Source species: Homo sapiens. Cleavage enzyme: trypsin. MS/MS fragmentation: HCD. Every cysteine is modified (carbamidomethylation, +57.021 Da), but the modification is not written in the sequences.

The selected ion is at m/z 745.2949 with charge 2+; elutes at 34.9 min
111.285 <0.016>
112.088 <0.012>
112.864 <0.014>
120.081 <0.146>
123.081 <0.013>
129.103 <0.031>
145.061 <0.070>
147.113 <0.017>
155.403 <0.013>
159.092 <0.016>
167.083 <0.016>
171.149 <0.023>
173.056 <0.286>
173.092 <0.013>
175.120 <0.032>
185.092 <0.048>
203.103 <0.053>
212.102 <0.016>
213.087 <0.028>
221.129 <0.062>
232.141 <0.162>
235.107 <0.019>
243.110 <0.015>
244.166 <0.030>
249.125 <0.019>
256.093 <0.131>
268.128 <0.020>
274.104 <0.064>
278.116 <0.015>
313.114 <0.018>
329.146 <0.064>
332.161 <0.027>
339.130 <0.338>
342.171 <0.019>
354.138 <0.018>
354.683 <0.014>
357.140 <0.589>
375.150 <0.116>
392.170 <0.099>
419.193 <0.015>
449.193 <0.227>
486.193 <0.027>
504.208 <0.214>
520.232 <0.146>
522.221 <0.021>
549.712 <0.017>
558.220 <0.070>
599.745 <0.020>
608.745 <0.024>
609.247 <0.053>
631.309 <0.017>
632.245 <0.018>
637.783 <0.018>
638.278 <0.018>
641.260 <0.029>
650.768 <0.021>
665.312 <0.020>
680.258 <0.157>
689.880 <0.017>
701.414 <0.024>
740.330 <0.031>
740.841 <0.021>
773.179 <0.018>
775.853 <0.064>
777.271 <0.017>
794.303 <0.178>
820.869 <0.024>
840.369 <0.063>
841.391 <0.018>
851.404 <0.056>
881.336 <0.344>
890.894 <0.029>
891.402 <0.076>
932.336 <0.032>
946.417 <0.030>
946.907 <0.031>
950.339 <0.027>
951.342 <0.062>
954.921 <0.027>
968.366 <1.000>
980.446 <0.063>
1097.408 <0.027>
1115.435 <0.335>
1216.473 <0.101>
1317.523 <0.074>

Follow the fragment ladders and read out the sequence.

Precursor neutral mass is 1488.575 Da (m/z 745.2949, charge state 2+).

Series: y; read from: C-terminus; start: water plus a proton (19.018):
y1 175.120: +156.102 = R
y2 232.141: +57.021 = G
y3 392.170: +160.029 = C(+57.02)
y4 449.193: +57.023 = G
y5 520.232: +71.039 = A
y6 680.258: +160.026 = C(+57.02)
y7 794.303: +114.045 = N
y8 881.336: +87.033 = S
y9 968.366: +87.030 = S
y10 1115.435: +147.069 = F
y11 1216.473: +101.038 = T
y12 1317.523: +101.050 = T
Spacing between the final y ion and MH+: 172.06 = a mass that would fit D + G

b ions in order from the N-terminus, measured from a proton (1.007):
b(n) 173.056: +172.049 = a mass that would fit D + G
b(n) 274.104: +101.048 = T
b(n) 375.150: +101.046 = T
b(n) 522.221: +147.071 = F
b(n) 609.247: +87.026 = S

These singly charged ions give only part of the sequence: (172.049 Da)TTFSSNCAGCGR.

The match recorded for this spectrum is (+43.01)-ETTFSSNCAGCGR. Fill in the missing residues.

172.049 = (+43.01)-E (calculated 172.048)
Whole peptide: calculated 1488.572 Da, measured 1488.575.

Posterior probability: 0.99
Fragment matches: Imm-R-NH3 at 112.088; Imm-F at 120.081; a(1) at 145.061; b(1) at 173.056; y(1) at 175.120; internal TT-H2O at 185.092; internal TT at 203.103; internal TF-CO at 221.129; y(2) at 232.141; internal FS at 235.107; internal TF at 249.125; b(2)-H2O at 256.093; b(2) at 274.104; b(3)-H2O at 357.140; b(3) at 375.150; y(3) at 392.170; y(4) at 449.193; b(4)-H2O at 504.208; y(5) at 520.232; b(4) at 522.221; y(10)-NH3²⁺ at 549.712; y(10)²⁺ at 558.220; y(11)-H2O²⁺ at 599.745; y(11)²⁺ at 608.745; b(5) at 609.247; y(6) at 680.258; y(7)-NH3 at 777.271; y(7) at 794.303; y(8) at 881.336; y(9)-NH3 at 951.342; y(9) at 968.366; y(10) at 1115.435; y(11) at 1216.473; y(12) at 1317.523